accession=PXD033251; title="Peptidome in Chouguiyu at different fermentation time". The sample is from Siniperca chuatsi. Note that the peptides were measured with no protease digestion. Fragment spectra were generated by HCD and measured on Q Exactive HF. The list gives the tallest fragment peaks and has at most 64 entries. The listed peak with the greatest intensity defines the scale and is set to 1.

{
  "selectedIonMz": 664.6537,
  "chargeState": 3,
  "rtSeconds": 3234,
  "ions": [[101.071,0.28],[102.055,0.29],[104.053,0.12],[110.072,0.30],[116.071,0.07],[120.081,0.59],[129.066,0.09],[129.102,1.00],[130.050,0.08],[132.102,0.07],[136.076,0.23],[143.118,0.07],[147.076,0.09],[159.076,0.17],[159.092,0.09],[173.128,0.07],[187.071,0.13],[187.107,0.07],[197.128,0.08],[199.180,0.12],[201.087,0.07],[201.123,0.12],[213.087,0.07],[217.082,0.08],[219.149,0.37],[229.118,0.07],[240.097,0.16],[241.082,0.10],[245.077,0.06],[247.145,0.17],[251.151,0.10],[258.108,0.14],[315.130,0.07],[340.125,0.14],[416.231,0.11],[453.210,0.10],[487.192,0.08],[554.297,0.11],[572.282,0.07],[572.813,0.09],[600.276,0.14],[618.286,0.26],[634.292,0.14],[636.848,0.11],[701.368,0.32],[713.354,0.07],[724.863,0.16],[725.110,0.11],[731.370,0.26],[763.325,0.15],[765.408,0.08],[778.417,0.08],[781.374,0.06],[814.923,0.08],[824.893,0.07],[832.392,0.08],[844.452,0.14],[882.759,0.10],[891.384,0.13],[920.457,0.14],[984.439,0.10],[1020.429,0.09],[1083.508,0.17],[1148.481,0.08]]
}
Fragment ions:
| m/z | ion |
|---|---|
| 120.081 | Imm-F |
| 110.072 | Imm-H |
| 102.055 | Imm-E |
| 101.071 | Imm-Q |
| 618.286 | y5 |
| 731.370 | y6 |
| 763.325 | b7 |
| 844.452 | y7 |
| 340.125 | internal SDH |
| 600.276 | y5-H2O |
| 634.292 | b6 |
| 891.384 | b8 |
| 104.053 | Imm-M |
| 416.231 | y3 |
| 453.210 | internal ISDH |
| 1020.429 | b9 |
| 1148.481 | b10 |
| 487.192 | internal SDHF |
| 132.102 | y1 |
| 713.354 | y6-H2O |
Peptide: KSMTDAEQEQLISDHFL
Conf.: 99%
Lower-ranked matches: none close
Calculated mass: 1990.9306 Da
Mass error: +4.3 ppm
Backbone bonds with an ion: 9 of 16